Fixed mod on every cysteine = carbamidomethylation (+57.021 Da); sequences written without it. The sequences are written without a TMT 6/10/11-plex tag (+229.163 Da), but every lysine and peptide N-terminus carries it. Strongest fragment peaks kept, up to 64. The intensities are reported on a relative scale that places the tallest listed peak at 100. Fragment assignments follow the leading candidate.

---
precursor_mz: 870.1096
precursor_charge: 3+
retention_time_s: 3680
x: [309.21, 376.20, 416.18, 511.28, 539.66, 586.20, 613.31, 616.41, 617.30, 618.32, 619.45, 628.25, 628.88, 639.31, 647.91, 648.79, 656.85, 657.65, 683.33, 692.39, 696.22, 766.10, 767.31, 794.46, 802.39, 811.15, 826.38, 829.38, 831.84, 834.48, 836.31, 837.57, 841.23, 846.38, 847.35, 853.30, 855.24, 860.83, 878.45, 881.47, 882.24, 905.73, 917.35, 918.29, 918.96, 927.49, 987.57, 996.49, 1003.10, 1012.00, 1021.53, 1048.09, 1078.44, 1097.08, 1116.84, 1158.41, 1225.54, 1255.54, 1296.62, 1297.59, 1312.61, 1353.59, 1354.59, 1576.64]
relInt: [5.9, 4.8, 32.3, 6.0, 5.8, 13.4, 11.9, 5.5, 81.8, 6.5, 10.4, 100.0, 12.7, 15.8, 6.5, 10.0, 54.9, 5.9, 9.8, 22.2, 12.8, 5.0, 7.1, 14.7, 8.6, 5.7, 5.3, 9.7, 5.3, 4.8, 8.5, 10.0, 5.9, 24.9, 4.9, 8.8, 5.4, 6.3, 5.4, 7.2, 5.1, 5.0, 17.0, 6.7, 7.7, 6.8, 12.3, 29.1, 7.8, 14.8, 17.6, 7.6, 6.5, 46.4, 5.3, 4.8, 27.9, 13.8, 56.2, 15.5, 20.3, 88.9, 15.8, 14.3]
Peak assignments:
309.21	y4++
376.20	y1+
416.18	b2+
586.20	b4+
613.31	b11++
617.30	y4+
618.32	y4+ 13C
628.25	y11++
647.91	y12-H2O++
648.79	b12++
656.85	y12++
683.33	b5+
692.39	y13++
766.10	y14++
794.46	y15++
802.39	y6+
836.31	b7-NH3+
837.57	b17-H2O++
846.38	b17++
853.30	b7+
878.45	y17++
917.35	y7+
918.29	y7+ 13C
987.57	b20-H2O++
996.49	b20++
1003.10	y20-H2O++
1012.00	y20++
1021.53	b9+
1078.44	b10+
1097.08	y22++
1158.41	y10+
1225.54	b11+
1255.54	y11+
1296.62	b12+
1297.59	b12+ 13C
1312.61	y12+
1353.59	b13+
1354.59	b13+ 13C
Top hit: GEP(+15.99)GPP(+15.99)GPAGFAGPP(+15.99)GADGQP(+15.99)GAK
ID confidence: 70%
Alternatives: another sequence or form (30%)

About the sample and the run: The biological material was derived from Homo sapiens. Protein digestion was performed with trypsin. Measured on Orbitrap Fusion (CID). Fragments were measured at unit resolution, so match them within 0.5 m/z.